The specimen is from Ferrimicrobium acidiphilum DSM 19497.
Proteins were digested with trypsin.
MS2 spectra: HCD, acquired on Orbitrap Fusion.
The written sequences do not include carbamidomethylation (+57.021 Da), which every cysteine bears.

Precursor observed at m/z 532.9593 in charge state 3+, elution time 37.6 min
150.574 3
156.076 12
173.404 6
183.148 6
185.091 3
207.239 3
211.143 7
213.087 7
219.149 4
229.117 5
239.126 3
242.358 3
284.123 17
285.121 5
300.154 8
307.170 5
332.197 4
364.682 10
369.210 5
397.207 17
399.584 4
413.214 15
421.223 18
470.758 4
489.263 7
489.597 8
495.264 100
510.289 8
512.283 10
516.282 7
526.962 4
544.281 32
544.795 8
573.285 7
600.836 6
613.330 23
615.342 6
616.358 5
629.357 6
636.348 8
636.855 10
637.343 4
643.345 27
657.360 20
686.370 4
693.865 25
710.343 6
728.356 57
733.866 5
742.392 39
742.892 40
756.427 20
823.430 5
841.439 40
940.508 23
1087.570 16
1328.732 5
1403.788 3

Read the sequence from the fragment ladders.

The precursor appears at m/z 532.9593 with charge 3+; its neutral mass is 1595.856 Da.

y ladder, starting at 19.018 for water plus a proton, read from the C-terminus:
y1 156.076: +137.058 = H
y2 285.121: +129.045 = E
y3 413.214: +128.093 = K
y4 512.283: +99.069 = V
y5 613.330: +101.047 = T
y6 728.356: +115.026 = D
y7 841.439: +113.083 = L/I
y8 940.508: +99.069 = V
y9 1087.570: +147.062 = F
The whole peptide (MH+) lies 509.29 above the last y ion, matching a stretch of undetermined residues

Start at 1.007 (a proton) and follow the b series from the N-terminus:
b2 211.143: +210.136 = possibly L/I + P
b 397.207: +186.064 = possibly W, or A + D, or E + G
b 510.289: +113.082 = L/I
b 657.360: +147.071 = F
b 756.427: +99.067 = V

What the steps support is [gap 210.136][gap 186.064]LFVLDTVKEH; they leave the rest open. Leu and Ile weigh the same, so both are written L.

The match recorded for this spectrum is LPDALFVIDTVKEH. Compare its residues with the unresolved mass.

LP weighs 210.137, for the gap of 210.136.
DA weighs 186.064, for the gap of 186.064.
Calculated mass 1595.856 Da; observed 1595.856 Da.

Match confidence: almost certain
Peak identities: 156.08 -> y1; 183.15 -> a2; 185.09 -> PD-CO internal; 211.14 -> b2; 213.09 -> PD internal; 229.12 -> ID internal; 284.12 -> PDA internal; 285.12 -> y2; 300.15 -> DAL internal; 307.17 -> y5 2+; 332.20 -> ALF internal; 364.68 -> y6 2+; 369.21 -> a4; 397.21 -> b4; 413.21 -> y3; 421.22 -> y7 2+; 470.76 -> y8 2+; 495.26 -> y13 3+; 510.29 -> b5; 512.28 -> y4; 600.84 -> y10 2+; 613.33 -> y5; 636.35 -> y11 2+; 636.86 -> y11 2+ M+1; 643.35 -> PDALFV internal; 657.36 -> b6; 693.87 -> y12 2+; 710.34 -> y6-H2O; 728.36 -> y6; 742.39 -> y13 2+; 742.89 -> y13 2+ M+1; 756.43 -> b7; 823.43 -> y7-H2O; 841.44 -> y7; 940.51 -> y8; 1087.57 -> y9